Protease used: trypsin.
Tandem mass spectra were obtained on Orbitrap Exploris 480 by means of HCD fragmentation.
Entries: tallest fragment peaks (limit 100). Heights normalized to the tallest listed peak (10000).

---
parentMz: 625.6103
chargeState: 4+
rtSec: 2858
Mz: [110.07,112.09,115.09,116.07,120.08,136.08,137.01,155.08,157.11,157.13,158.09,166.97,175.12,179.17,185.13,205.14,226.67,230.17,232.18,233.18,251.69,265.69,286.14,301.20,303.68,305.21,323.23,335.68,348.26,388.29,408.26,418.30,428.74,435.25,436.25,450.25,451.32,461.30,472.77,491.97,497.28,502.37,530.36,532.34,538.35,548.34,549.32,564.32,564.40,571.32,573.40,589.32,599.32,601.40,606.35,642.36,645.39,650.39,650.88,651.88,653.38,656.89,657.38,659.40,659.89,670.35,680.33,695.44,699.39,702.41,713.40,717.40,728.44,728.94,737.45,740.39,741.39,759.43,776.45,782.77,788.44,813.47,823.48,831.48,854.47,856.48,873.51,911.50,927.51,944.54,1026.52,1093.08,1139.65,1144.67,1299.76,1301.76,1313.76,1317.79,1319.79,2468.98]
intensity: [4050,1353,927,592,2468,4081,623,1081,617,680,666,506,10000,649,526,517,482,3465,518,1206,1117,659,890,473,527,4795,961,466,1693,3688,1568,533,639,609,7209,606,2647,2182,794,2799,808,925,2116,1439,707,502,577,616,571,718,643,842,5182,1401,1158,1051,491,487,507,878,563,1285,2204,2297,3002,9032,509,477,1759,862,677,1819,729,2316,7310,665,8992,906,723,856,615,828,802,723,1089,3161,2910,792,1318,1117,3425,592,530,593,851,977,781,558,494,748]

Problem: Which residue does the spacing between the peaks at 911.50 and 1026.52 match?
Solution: Gap: 115.02 | Match: aspartate (D) | Residue mass: 115.03

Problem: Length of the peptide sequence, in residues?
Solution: The peptide has 18 residues.

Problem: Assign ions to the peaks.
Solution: 175.12 y1+ +R; 549.32 y4+ +AFR; 606.35 y5+ +G; 303.68 y5++; 776.45 y7+ +GL; 873.51 y8+ +P; 944.54 y9+ +A; 472.77 y9++; 737.45 y11++ +PK(tmtpro); 491.97 y11+++; 823.48 y13++ +GD; 436.25 b1+ +(tmtpro)-M; 599.32 b2+ +Y; 670.35 b3+ +A; 741.39 b4+ +A; 854.47 b5+ +L; 911.50 b6+ +G; 1026.52 b7+ +D; 157.11 y1-H2O+; 158.09 y1-NH3+; 589.32 y5-NH3+; 702.41 y6-NH3+; 759.43 y7-NH3+; 856.48 y8-NH3+; 428.74 y8-NH3++; 927.51 y9-NH3+; 728.94 y11-NH3++; 408.26 a1+; 571.32 a2+; 642.36 a3+; 713.40 a4+; 155.08 PG internal; 157.13 AL-CO internal; 185.13 AL internal; 286.14 LGD internal; 502.37 PK(tmtpro)-CO internal; 530.36 PK(tmtpro) internal; 601.40 PK(tmtpro)A internal; 645.39 DPK(tmtpro) internal; 112.09 R-NH3 immonium; 120.08 F immonium; 136.08 Y immonium; 305.21 whole tag

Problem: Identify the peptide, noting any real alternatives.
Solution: {"(tmtpro)-MYAALGDPK(tmtpro)APGLGAFRR": "99%"}

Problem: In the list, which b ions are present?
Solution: b1, b2, b3, b4, b5, b6 and b7.

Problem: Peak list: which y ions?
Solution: y1, y4, y5, y7, y8, y9, y11 and y13.

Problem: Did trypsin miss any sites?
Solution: 2, located after K9 and R17.